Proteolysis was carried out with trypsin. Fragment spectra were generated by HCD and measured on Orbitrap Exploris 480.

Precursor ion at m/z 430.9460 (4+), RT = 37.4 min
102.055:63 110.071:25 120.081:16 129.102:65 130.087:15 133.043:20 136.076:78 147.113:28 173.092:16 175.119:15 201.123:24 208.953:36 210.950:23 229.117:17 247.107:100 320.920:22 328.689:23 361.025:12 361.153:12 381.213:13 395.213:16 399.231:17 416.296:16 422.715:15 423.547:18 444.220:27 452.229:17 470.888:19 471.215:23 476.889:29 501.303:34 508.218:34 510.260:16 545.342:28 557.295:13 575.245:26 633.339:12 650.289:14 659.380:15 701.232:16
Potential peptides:
1. EYC(cam)HEVNDEELRK	secure
Modifications: carbamidomethylation on C3
Error: +1.5 ppm
Backbone bonds with an ion: 7 of 12
Neutral mass: 1719.755 Da
Residues whose order the peaks leave open: E1-Y2, H4-V6, D8-E9, L11-R12
Identified fragments:
136.076  imm(Y)
129.102  y1-H2O
102.055  a1
476.889  y11^3+
545.342  y4
147.113  y1
110.071  imm(H)
328.689  y5-H2O^2+
133.043  imm(C(cam))
423.547  y10^3+
452.229  y7^2+
701.232  b5-H2O
416.296  y3
395.213  y6^2+
130.087  y1-NH3